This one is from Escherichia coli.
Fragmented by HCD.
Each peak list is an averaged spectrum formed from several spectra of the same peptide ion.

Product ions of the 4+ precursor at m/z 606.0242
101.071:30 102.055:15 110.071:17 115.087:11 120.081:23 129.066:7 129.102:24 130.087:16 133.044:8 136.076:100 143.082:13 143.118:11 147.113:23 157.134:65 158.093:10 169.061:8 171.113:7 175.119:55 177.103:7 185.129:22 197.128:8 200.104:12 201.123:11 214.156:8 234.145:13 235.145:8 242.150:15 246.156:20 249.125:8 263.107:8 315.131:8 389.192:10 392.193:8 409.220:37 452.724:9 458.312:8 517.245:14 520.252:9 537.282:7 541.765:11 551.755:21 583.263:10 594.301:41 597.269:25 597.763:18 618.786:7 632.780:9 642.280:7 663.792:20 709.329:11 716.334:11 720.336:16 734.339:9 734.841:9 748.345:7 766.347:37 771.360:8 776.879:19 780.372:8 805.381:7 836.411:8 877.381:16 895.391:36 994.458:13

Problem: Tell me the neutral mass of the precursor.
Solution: By the relation M = (m/z − 1.00728) × 4, M is 2420.068 Da.

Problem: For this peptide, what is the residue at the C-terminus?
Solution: Arginine (R)

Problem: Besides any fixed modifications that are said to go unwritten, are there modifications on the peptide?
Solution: Yes, modified as follows: a sodium ion in place of a proton on E5 and carbamidomethylation on C11.

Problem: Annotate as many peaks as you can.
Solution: y1 at 175.119, y2 at 246.156, y3 at 409.220, y4 at 537.282, y5 at 594.301, y6 at 709.329, y7 at 766.347, y8 at 895.391, y9 at 994.458, b2 at 185.129, b8 at 805.381, y1-17 at 158.093, y3-17 at 392.193, y4-17 at 520.252, y7-18 at 748.345, y8-18 at 877.381, a2 at 157.134, internal-LQ-28 at 214.156, internal-LQ at 242.150, imm. Q at 101.071, imm. E at 102.055, imm. C(cam) at 133.044, imm. Y at 136.076

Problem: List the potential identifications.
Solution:
- ALQGEQGVVEC(cam)AYVEGDGQYAR and a sodium ion in place of a proton (+21.982 Da), position not fixed by the fragments, probability 99%

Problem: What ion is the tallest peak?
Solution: The annotation at m/z 136.076 is imm. Y, which stands for the immonium ion of tyrosine.